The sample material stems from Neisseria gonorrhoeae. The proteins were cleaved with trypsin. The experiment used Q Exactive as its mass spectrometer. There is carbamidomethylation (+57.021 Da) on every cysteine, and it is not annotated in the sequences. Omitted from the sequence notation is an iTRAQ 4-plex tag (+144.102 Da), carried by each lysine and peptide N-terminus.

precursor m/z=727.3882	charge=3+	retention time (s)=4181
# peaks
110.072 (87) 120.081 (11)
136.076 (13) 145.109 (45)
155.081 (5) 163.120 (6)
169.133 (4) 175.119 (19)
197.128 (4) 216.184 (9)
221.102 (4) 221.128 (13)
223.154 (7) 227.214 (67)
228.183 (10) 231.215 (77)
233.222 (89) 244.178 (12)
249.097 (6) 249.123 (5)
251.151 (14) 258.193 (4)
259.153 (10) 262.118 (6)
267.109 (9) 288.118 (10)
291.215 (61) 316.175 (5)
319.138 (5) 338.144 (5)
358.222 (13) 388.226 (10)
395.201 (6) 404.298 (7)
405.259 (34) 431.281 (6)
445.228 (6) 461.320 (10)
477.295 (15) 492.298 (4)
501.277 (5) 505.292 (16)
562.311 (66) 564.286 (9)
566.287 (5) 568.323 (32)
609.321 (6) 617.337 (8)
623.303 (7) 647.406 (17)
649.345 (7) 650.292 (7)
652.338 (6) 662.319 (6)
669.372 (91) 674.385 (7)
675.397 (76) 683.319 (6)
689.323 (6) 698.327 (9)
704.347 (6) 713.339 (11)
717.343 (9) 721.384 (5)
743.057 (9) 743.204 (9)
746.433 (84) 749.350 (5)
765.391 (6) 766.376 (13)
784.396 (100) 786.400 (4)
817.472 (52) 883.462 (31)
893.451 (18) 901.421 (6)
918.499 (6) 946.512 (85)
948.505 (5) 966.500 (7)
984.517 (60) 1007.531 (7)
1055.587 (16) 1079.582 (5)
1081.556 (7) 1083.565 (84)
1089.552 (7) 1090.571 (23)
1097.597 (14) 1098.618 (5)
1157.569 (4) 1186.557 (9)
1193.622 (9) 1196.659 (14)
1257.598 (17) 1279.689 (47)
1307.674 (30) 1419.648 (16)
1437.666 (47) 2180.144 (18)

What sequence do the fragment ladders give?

Charge 3+ and m/z 727.3882 put the neutral mass of the precursor at 2179.143 Da.

Beginning at water plus a proton (19.018), read the y ions from the C-terminus:
y1 291.215: +272.197 = K(+144.10)
y2 405.259: +114.044 = N
y3 568.323: +163.064 = Y
y4 669.372: +101.049 = T
y5 784.396: +115.024 = maybe D
y6 883.462: +99.066 = V
y7 984.517: +101.055 = T
y8 1097.597: +113.080 = L/I
What is left from the last y ion to MH+: 1082.55 = an unread stretch

The b-ion series, read from the N-terminus, with a start of 1.007 (one proton):
b1 244.178: +243.171 = V with the terminal +144.10
b2 358.222: +114.044 = N
b3 505.292: +147.070 = F
b4 562.311: +57.019 = G
b5 675.397: +113.086 = L/I
b6 746.433: +71.036 = A
b7 817.472: +71.039 = A
b8 946.512: +129.040 = E
b9 1083.565: +137.053 = H
b10 1196.659: +113.094 = L/I

What the steps support is VNFGLAAEHLTV[115.024]TYNK; they leave the rest open. L = Leu or Ile.

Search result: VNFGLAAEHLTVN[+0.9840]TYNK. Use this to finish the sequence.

N[+0.9840] weighs 115.027, for the gap of 115.024.
Peptide mass: 2179.152 Da (calculated).

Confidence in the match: 99%
Marked peaks: 784.396 = y(5); 669.372 = y(4); 110.072 = imm H; 946.512 = b(8); 1083.565 = b(9); 746.433 = b(6); 675.397 = b(5); 562.311 = b(4); 291.215 = y(1); 984.517 = y(7); 817.472 = b(7); 1279.689 = b(11)-H2O; 145.109 = whole tag; 405.259 = y(2); 568.323 = y(3); 883.462 = y(6); 505.292 = b(3); 477.295 = a(3); 1097.597 = y(8); 251.151 = HL internal; 1196.659 = b(10); 358.222 = b(2); 766.376 = y(5)-H2O; 136.076 = imm Y; 244.178 = b(1); 120.081 = imm F; 388.226 = y(2)-NH3; 267.109 = EH internal; 216.184 = a(1); 966.500 = y(7)-H2O; 223.154 = HL-CO internal; 262.118 = NF internal; 609.321 = y(9)-NH3 2+; 652.338 = y(4)-NH3; 249.097 = EH-H2O internal; 721.384 = parent-H2O 3+; 1079.582 = y(8)-H2O; 319.138 = NFG internal; 338.144 = AEH internal